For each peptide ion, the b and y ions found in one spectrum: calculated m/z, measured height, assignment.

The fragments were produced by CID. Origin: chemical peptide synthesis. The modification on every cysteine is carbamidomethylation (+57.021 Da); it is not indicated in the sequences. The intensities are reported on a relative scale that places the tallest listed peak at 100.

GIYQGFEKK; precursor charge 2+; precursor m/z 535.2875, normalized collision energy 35
1012.546 1 y8
923.462 2 b8
899.462 39 y7
795.367 11 b7
736.399 21 y6
666.325 2 b6
608.340 54 y5
551.319 5 y4
519.256 1 b5
506.777 5 y8++
462.235 4 b4
450.235 100 y7++
404.250 3 y3
368.703 1 y6++
334.176 7 b3
276.163 2 y4++
275.208 23 y2
171.113 3 b2

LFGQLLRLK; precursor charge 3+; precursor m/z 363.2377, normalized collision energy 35
828.509 1 b7
672.408 1 b6
642.466 1 y5
559.324 1 b5
529.382 1 y4
487.811 89 y8++
471.300 1 b8++
446.240 1 b4
416.298 1 y3
414.758 59 b7++
414.277 100 y7++
385.766 1 y6++
318.181 1 b3
265.195 1 y4++
261.160 16 b2
260.197 1 y2
208.653 1 y3++
147.113 1 y1

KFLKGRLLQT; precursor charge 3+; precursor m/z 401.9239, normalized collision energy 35
956.640 1 b8
843.556 1 b7
815.510 1 y7
687.415 1 y6
630.393 1 y5
574.371 1 b5
542.853 100 b9++
538.335 36 y9++
517.350 1 b4
478.824 15 b8++
474.292 1 y4
464.801 5 y8++
422.282 1 b7++
408.259 1 y7++
389.255 4 b3
365.740 1 b6++
361.208 1 y3
344.211 1 y6++
276.171 1 b2
259.178 2 b4++
248.124 2 y2
195.131 1 b3++
120.066 5 y1

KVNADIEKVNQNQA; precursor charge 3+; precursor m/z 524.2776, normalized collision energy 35
1111.611 1 b10
997.568 1 b9
930.464 1 y8
898.499 2 b8
801.421 1 y7
770.404 11 b7
741.389 100 b13++
721.865 3 y13++
677.360 66 b12++
673.326 5 y6
641.362 8 b6
620.338 84 b11++
615.310 1 y11++
574.258 7 y5
556.309 34 b10++
528.278 4 b5
522.278 1 y9++
499.287 42 b9++
465.736 2 y8++
460.215 6 y4
449.753 16 b8++
413.251 1 b4
401.214 1 y7++
385.706 8 b7++
342.214 2 b3
332.156 11 y3
321.184 3 b6++
264.642 1 b5++
228.171 2 b2
218.114 4 y2
171.610 1 b3++

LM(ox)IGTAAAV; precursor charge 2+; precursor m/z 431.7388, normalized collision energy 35
749.386 25 y8
745.391 32 b8
674.354 1 b7
603.317 38 b6
602.351 100 y7
532.280 2 b5
489.267 3 y6
331.198 3 y4
261.127 21 b2
260.160 2 y3
189.123 2 y2
118.086 1 y1

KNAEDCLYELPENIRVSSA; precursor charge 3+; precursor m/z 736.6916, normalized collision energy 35
1462.652 1 b12
1377.701 1 y12
1236.557 24 b10
1214.638 3 y11
1123.472 18 b9
1085.595 5 y10
1040.486 9 y18++
1016.494 55 b17++
994.430 9 b8
983.465 2 y17++
972.511 100 y9
923.444 52 b15++
883.425 7 y15++
875.458 6 y8
845.393 27 b14++
831.367 9 b7
746.416 8 y7
731.830 1 b12++
718.282 29 b6
689.354 3 y12++
667.308 5 b11++
632.373 4 y6
618.782 74 b10++
607.822 5 y11++
562.240 21 b9++
558.252 2 b5
543.301 15 y10++
519.289 18 y5
497.719 2 b8++
486.759 58 y9++
443.225 2 b4
438.233 2 y8++
416.187 1 b7++
373.711 1 y7++
363.187 4 y4
359.645 1 b6++
316.690 1 y6++
314.182 1 b3
264.119 2 y3
260.148 1 y5++
243.145 1 b2

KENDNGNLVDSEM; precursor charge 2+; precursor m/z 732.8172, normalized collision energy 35
1336.532 1 y12
1315.576 10 b12
1207.490 5 y11
1186.533 13 b11
1099.501 27 b10
1093.447 8 y10
984.474 100 b9
978.420 8 y9
885.406 35 b8
864.377 6 y8
807.355 3 y7
772.322 11 b7
693.312 19 y6
658.292 82 b12++
658.279 82 b6
601.258 26 b5
593.770 9 b11++
580.228 20 y5
550.254 9 b10++
492.741 8 b9++
487.215 7 b4
481.160 19 y4
443.207 1 b8++
386.665 1 b7++
372.188 4 b3
366.133 8 y3
279.101 8 y2
258.145 2 b2

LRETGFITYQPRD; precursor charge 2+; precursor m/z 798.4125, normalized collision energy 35
1326.632 34 y11
1306.679 1 b11
1209.626 77 b10
1197.590 30 y10
1096.542 27 y9
1081.568 21 b9
1039.521 13 y8
918.504 12 b8
892.452 25 y7
817.457 16 b7
779.368 40 y6
741.870 60 y12++
731.894 100 b12++
704.373 11 b6
678.321 18 y5
605.317 1 b10++
599.299 1 y10++
557.304 3 b5
541.287 3 b9++
520.264 1 y8++
515.257 11 y4
500.283 4 b4
459.756 1 b8++
409.232 1 b7++
399.235 6 b3
390.188 1 y6++
387.199 19 y3
290.146 2 y2
270.192 7 b2

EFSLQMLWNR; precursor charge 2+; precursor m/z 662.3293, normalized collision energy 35
1149.540 4 b9
1047.540 22 y8
1035.497 13 b8
960.508 8 y7
849.417 27 b7
847.424 42 y6
736.333 9 b6
719.366 75 y5
605.293 10 b5
597.808 2 y9++
588.325 53 y4
524.274 7 y8++
480.758 4 y7++
477.234 4 b4
475.241 100 y3
424.216 2 y6++
364.150 3 b3
289.162 24 y2
277.118 4 b2

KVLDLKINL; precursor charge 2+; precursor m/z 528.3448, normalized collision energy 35
927.587 57 y8
924.588 7 b8
828.519 100 y7
810.545 33 b7
715.435 28 y6
697.461 17 b6
600.408 51 y5
569.366 25 b5
487.324 15 y4
464.297 9 y8++
462.797 52 b8++
456.282 43 b4
414.763 2 y7++
359.229 9 y3
358.221 12 y6++
349.234 2 b6++
341.255 13 b3
285.186 1 b5++
246.145 12 y2
244.166 1 y4++
228.171 17 b2

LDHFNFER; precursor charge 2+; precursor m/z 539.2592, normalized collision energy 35
964.427 2 y7
903.400 9 b7
849.400 8 y6
774.357 2 b6
712.341 36 y5
627.289 3 b5
565.273 19 y4
513.246 8 b4
482.717 19 y7++
452.203 2 b7++
451.230 5 y3
425.204 100 y6++
366.177 14 b3
314.148 1 b5++
304.162 3 y2
283.140 1 y4++
257.126 1 b4++
229.118 2 b2
175.119 6 y1

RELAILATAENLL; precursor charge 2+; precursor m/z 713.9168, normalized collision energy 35
1295.732 1 b12
1182.648 10 b11
1141.683 1 y11
1068.605 9 b10
1028.599 1 y10
957.562 3 y9
939.562 12 b9
868.525 23 b8
844.477 16 y8
767.477 39 b7
731.393 8 y7
696.440 34 b6
660.356 18 y6
648.370 100 b12++
591.828 28 b11++
583.356 44 b5
559.309 7 y5
534.806 3 b10++
488.271 3 y4
470.285 7 b9++
470.272 7 b4
434.766 1 b8++
399.235 2 b3
384.242 1 b7++
359.229 2 y3
286.151 1 b2
245.186 2 y2

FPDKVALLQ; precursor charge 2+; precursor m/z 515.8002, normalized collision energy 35
884.524 100 b8
883.525 14 y8
786.472 23 y7
771.440 43 b7
671.445 3 y6
658.356 14 b6
587.319 8 b5
543.350 2 y5
488.250 9 b4
444.282 5 y4
442.766 90 b8++
442.266 90 y8++
386.224 3 b7++
373.245 5 y3
360.155 3 b3
336.226 1 y6++
294.163 1 b5++
260.160 21 y2
245.128 6 b2
147.076 6 y1

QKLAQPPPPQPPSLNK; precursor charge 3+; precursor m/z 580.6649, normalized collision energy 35
1171.647 1 y11
1085.610 5 b10
1074.594 7 y10
977.541 34 y9
957.552 1 b9
880.489 42 y8
860.499 1 b8
797.441 6 b15++
783.436 7 y7
763.446 4 b7
742.417 10 y14++
740.420 2 b14++
685.875 3 y13++
666.393 6 b6
655.377 100 y6
650.356 10 y12++
640.362 1 b12++
586.327 30 y11++
569.341 75 b5
558.325 12 y5
543.309 55 b10++
537.801 42 y10++
489.274 37 y9++
479.279 10 b9++
461.272 3 y4
441.282 14 b4
440.748 14 y8++
430.753 22 b8++
392.222 1 y7++
382.227 18 b7++
374.240 5 y3
370.245 2 b3
333.700 6 b6++
328.192 27 y6++
285.174 1 b5++
261.156 3 y2
257.161 1 b2
231.140 1 y4++
221.145 1 b4++
187.624 1 y3++